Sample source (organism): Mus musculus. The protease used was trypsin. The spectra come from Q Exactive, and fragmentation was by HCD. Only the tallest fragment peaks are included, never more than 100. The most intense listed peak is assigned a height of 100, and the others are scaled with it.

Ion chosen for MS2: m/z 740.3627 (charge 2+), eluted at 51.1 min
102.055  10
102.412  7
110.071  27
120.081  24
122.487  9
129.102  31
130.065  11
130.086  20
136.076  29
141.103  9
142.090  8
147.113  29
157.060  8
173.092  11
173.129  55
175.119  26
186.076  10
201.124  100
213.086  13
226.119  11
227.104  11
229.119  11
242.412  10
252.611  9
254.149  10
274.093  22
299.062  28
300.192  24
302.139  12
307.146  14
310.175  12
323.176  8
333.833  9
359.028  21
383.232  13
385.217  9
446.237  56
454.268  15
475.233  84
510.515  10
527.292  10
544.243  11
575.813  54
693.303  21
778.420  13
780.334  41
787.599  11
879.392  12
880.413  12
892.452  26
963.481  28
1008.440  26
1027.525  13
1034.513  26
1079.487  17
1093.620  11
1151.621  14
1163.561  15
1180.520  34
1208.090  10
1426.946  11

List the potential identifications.
SIVTAEVSSMPAC(+57.02)K, probability 0.99

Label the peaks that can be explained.
102.055 is E immonium, 129.102 is y1-H2O, 130.086 is y1-NH3, 147.113 is y1, 173.092 is int(TA), 173.129 is a2, 201.124 is b2, 229.119 is int(EV), 300.192 is b3, 307.146 is y2, 383.232 is b4-H2O, 454.268 is b5-H2O, 475.233 is y4, 693.303 is y6, 780.334 is y7, 879.392 is y8, 1008.440 is y9, 1079.487 is y10, 1180.520 is y11

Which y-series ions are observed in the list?
y1, y2, y4, y6, y7, y8, y9, y10 and y11.